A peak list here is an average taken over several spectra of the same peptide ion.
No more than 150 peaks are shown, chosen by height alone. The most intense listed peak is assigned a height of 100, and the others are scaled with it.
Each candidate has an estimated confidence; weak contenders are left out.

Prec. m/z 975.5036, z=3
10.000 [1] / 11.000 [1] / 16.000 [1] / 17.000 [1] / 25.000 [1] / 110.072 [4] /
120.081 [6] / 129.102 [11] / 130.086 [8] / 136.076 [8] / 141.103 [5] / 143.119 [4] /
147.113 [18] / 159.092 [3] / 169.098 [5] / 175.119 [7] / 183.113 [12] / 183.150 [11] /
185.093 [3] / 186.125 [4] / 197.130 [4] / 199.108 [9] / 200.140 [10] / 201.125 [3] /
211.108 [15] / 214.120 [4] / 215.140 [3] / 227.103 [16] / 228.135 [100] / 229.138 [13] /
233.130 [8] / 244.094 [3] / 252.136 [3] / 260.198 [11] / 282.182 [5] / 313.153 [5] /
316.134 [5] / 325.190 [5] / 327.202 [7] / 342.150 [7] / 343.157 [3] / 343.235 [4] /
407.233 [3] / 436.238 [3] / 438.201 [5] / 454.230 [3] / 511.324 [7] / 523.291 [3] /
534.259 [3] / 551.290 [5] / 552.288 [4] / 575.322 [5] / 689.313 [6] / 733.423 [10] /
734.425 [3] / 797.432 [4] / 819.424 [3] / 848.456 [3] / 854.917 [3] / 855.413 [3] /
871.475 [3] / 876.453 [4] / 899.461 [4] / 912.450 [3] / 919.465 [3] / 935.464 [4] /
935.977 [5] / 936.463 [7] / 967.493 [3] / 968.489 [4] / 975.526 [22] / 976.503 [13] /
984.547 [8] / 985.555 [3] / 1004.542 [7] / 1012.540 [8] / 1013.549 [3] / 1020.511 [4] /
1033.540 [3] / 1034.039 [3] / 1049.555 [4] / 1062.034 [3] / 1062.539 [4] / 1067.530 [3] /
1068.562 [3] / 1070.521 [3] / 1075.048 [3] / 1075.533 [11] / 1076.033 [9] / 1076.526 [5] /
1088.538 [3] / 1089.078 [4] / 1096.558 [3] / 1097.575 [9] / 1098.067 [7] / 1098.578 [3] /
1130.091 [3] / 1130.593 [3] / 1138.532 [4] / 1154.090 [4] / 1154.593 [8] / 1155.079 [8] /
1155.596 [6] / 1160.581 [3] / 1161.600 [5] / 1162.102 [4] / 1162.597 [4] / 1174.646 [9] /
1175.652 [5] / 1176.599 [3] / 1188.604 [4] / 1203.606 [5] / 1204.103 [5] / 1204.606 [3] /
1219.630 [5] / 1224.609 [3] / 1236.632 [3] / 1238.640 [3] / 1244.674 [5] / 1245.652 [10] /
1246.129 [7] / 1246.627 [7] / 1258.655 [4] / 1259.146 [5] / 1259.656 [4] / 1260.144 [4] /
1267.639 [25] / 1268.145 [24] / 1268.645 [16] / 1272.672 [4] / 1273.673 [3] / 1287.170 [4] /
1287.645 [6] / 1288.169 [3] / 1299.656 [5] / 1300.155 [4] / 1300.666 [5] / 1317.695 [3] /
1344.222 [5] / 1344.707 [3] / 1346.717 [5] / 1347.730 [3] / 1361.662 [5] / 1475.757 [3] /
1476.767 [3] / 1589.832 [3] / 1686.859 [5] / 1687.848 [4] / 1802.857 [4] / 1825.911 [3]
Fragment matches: 147.113 y1 +K, 260.198 y2 +L, 407.233 y3 +M(ox), 575.322 y5 +PA, 1299.656 y24^2+, 228.135 b2 +LN, 327.202 b3 +V, 129.102 y1-18, 130.086 y1-17, 343.235 y3-64, 511.324 y5-64, 211.108 b2-17, 200.140 a2, 316.134 int PAM(ox), 325.190 int NPI, 438.201 int PENP, 454.230 int ENPI, 551.290 int PENPI, 136.076 immonium Y, 229.138 b2 13C, 552.288 int PENPI 13C, 1300.155 y24^2+ 13C, 1300.666 y24^2+ 13C2
Assignment: LNVPENPIIPYIEGD(co2)GIGVDVTPAM(ox)LK
Confidence: 90%
Modified residues: carboxylation on D15 and oxidation on M25
Molecular formula: C131H210N30O43S
Explained intensity: 29%
Cleavages seen: 6 of 26
From protein: Isocitrate dehydrogenase [NADP] (icd, P08200)
Position in protein: 21-47
Residues the ladder does not order: L1-N2, P4-T22, P23-A24

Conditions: Origin (species): Escherichia coli. Fragmentation by HCD.